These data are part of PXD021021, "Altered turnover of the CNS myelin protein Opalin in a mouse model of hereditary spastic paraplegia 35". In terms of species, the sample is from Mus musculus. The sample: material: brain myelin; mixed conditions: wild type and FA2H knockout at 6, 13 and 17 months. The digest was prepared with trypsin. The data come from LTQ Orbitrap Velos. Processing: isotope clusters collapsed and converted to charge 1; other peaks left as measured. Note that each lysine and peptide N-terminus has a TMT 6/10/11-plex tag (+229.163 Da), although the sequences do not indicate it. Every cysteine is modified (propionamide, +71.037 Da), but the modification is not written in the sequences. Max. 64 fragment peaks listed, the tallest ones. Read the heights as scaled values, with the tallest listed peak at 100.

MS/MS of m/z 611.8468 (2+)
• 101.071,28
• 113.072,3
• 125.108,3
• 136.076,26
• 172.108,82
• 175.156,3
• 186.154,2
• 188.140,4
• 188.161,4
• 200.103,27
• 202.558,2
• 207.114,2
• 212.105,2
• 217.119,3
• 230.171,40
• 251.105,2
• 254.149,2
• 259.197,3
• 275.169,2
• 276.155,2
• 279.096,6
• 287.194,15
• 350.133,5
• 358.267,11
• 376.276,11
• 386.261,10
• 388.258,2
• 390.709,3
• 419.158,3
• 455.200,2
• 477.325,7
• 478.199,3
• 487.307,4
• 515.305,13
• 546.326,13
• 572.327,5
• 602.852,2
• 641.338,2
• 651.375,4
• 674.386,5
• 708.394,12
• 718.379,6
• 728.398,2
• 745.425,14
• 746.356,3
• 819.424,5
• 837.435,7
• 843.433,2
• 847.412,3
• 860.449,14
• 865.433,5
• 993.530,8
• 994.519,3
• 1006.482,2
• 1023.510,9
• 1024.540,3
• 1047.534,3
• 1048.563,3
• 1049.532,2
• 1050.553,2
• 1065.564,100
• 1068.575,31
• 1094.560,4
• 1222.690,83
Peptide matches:
1) GVEGCTK [near certain]
Mass error: -0.2 ppm; Explained intensity: 33%; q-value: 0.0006; From protein: CD81 antigen (Cd81, P35762); Location: 2-8; Residues whose order the peaks leave open: none
Assignments:
• 101.071,28 unknown
• 113.072,3 unknown
• 125.108,3 unknown
• 136.076,26 unknown
• 172.108,82 unknown
• 175.156,3 unknown
• 186.154,2 unknown
• 188.140,4 unknown
• 188.161,4 unknown
• 200.103,27 unknown
• 202.558,2 unknown
• 207.114,2 unknown
• 212.105,2 unknown
• 217.119,3 unknown
• 230.171,40 cleaved tag
• 251.105,2 unknown
• 254.149,2 unknown
• 259.197,3 a1
• 275.169,2 unknown
• 276.155,2 unknown
• 279.096,6 unknown
• 287.194,15 b1
• 350.133,5 unknown
• 358.267,11 a2
• 376.276,11 y1
• 386.261,10 b2
• 388.258,2 unknown
• 390.709,3 unknown
• 419.158,3 unknown
• 455.200,2 unknown
• 477.325,7 y2
• 478.199,3 unknown
• 487.307,4 a3
• 515.305,13 b3
• 546.326,13 unknown
• 572.327,5 b4
• 602.852,2 unknown
• 641.338,2 unknown
• 651.375,4 y3
• 674.386,5 unknown
• 708.394,12 y4
• 718.379,6 unknown
• 728.398,2 unknown
• 745.425,14 unknown
• 746.356,3 unknown
• 819.424,5 y5-H2O
• 837.435,7 y5
• 843.433,2 unknown
• 847.412,3 b6
• 860.449,14 unknown
• 865.433,5 unknown
• 993.530,8 unknown
• 994.519,3 unknown
• 1006.482,2 unknown
• 1023.510,9 unknown
• 1024.540,3 unknown
• 1047.534,3 unknown
• 1048.563,3 unknown
• 1049.532,2 unknown
• 1050.553,2 unknown
• 1065.564,100 unknown
• 1068.575,31 unknown
• 1094.560,4 unknown
• 1222.690,83 precursor